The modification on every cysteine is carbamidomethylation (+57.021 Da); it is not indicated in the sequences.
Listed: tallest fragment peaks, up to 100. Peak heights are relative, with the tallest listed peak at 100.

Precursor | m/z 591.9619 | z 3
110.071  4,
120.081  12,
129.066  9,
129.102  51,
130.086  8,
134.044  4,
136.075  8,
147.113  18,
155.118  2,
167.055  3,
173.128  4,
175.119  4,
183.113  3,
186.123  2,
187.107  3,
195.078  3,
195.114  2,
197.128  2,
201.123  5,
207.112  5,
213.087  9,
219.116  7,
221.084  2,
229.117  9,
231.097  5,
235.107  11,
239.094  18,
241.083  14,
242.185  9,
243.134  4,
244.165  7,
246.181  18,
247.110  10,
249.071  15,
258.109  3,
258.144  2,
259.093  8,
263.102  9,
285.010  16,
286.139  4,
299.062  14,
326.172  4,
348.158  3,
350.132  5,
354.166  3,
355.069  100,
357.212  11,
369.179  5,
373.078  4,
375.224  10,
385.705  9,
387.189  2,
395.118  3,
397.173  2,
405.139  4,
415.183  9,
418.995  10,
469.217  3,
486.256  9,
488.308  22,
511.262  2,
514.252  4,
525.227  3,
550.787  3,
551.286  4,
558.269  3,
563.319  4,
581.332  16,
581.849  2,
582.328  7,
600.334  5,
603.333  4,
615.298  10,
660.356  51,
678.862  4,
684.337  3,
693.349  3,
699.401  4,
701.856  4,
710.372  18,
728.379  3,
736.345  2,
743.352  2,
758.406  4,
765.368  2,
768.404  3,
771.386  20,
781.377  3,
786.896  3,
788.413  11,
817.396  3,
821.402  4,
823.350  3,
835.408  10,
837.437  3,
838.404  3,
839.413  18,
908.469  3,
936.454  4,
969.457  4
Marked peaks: 147.113 y1 +K; 246.181 y2 +V; 375.224 y3 +E; 488.308 y4 +I; 603.333 y5 +D; 660.356 y6 +G; 788.413 y7 +Q; 701.856 y12²⁺; 758.406 y13²⁺ +I; 259.093 b2 +EE; 728.379 b6; 129.102 y1-H2O; 130.086 y1-NH3; 357.212 y3-H2O; 771.386 y7-NH3; 385.705 y7-H2O²⁺; 693.349 y12-NH3²⁺; 241.083 b2-H2O; 354.166 b3-H2O; 581.332 b5-H2O; 710.372 b6-H2O; 839.413 b7-H2O; 231.097 a2; 286.139 GDI internal; 415.183 GDIE internal; 486.256 KVEE internal
Possible identities:
  EEIKVEEEQGDIEVK, probability 99%
Modifications: none; Calculated monoisotopic mass: 1772.8680 Da; Intensity explained: 42%; Species: Homo sapiens; Measured neutral mass: 1772.864 Da

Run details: The sample originates from Homo sapiens. Fragmentation by HCD.